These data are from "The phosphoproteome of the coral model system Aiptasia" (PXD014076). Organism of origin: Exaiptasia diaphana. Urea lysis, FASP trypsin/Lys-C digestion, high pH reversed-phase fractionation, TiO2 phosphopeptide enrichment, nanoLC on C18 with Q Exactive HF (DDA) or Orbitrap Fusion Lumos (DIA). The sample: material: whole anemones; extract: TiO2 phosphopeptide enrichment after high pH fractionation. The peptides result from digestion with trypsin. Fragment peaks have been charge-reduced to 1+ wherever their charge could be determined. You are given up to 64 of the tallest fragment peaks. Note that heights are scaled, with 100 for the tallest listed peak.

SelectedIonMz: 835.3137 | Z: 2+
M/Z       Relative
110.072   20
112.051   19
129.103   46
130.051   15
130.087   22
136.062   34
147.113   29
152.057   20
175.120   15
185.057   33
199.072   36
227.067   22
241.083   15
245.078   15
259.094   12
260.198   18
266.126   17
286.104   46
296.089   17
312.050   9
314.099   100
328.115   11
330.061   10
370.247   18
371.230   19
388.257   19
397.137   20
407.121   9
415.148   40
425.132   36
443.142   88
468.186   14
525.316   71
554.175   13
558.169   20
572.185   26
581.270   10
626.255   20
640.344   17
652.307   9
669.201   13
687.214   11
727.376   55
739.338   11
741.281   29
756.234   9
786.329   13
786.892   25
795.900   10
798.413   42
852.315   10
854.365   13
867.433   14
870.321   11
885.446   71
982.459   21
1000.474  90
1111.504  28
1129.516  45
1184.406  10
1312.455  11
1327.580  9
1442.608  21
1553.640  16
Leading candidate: (ac)-SDS(ph)EEDSASDHQLK
Confidence: secure, 98%
Close rivals: none in contention
Chemical formula: C62H97N18O34P; Calculated monoisotopic mass: 1668.6152 Da; Organism: Exaiptasia diaphana; Measured neutral mass: 1668.613 Da; Order not shown by the fragments: S3-E4
Assigned peaks:
m/z 110.072: Imm-H
m/z 129.103: y1-H2O
m/z 130.051: b1
m/z 130.087: y1-NH3
m/z 147.113: y1
m/z 227.067: b2-H2O
m/z 241.083: internal EE-H2O
m/z 245.078: b2
m/z 259.094: internal EE
m/z 260.198: y2
m/z 266.126: internal HQ
m/z 314.099: b3-H3PO4
m/z 370.247: y3-H2O
m/z 371.230: y3-NH3
m/z 388.257: y3
m/z 443.142: b4-H3PO4
m/z 468.186: internal SDHQ
m/z 525.316: y4
m/z 572.185: b5-H3PO4
m/z 640.344: y5
m/z 687.214: b6-H3PO4
m/z 727.376: y6
m/z 786.329: p-H3PO4^2
m/z 798.413: y7
m/z 867.433: y8-H2O
m/z 885.446: y8
m/z 982.459: y9-H2O
m/z 1000.474: y9
m/z 1111.504: y10-H2O
m/z 1129.516: y10
m/z 1184.406: b11-H3PO4
m/z 1312.455: b12-H3PO4
m/z 1327.580: y12-H3PO4
m/z 1442.608: y13-H3PO4